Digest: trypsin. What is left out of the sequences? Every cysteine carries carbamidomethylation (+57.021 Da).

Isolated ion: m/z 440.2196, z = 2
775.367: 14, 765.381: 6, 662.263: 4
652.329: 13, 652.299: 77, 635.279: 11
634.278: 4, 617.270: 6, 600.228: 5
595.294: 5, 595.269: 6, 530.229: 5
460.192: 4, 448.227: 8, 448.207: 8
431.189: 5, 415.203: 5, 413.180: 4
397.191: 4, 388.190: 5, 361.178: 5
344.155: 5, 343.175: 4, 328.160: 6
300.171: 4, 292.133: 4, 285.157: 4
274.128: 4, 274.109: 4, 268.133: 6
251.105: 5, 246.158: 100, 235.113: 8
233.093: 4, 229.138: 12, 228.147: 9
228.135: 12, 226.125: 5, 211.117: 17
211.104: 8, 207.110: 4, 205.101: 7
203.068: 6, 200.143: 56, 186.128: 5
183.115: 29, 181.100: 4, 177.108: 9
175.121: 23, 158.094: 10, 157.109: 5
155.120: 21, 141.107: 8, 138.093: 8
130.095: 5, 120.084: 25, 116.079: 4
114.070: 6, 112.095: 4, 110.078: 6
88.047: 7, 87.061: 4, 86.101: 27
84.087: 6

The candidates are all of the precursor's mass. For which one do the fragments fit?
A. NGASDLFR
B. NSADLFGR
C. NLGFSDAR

Answer: C

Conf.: secure
Assignments:
120.08	immonium F
157.11	y1-H2O
158.09	y1-NH3
175.12	y1
200.14	a2
211.10	b2-NH3
228.14	b2
228.15	y2-H2O
246.16	y2
268.13	b3-NH3
285.16	b3
343.18	y3-H2O
344.16	y3-NH3
361.18	y3
415.20	b4-NH3
431.19	y4-NH3
448.21	y4
595.29	y5
634.28	b6
635.28	y6-NH3
652.30	y6
765.38	y7